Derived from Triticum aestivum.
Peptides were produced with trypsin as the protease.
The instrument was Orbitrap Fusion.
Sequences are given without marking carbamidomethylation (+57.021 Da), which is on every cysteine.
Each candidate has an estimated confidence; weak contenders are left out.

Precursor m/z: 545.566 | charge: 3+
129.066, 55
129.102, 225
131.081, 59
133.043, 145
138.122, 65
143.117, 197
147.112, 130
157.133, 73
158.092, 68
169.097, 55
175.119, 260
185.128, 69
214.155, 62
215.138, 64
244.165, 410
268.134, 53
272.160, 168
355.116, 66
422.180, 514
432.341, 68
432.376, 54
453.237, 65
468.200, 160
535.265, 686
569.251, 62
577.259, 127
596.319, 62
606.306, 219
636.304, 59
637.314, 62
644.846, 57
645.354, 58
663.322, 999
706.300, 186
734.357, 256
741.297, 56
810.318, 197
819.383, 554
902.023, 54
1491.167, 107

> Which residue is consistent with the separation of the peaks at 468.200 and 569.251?
Gap 101.051: threonine (T), residue mass 101.048.

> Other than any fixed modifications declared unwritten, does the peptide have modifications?
No, none.

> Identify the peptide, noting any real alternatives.
GHCITGDCAGALSCR 0.99

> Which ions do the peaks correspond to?
internal AG: 129.066
Imm-C(cam): 133.043
internal AL-CO: 157.133
y1-NH3: 158.092
y1: 175.119
internal AL: 185.128
internal IT: 215.138
y4 2+: 268.134
internal ITG: 272.160
b3: 355.116
y3: 422.180
b4: 468.200
y4: 535.265
b5: 569.251
y5: 606.306
y6: 663.322
y7: 734.357
b7: 741.297

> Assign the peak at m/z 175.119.
For m/z 175.119, the assignment is y1: the last residue (R), charge 1+.

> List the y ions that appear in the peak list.
y1, y3, y4, y5, y6 and y7.

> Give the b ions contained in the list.
b3, b4, b5 and b7.

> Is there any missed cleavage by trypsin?
Zero missed sites.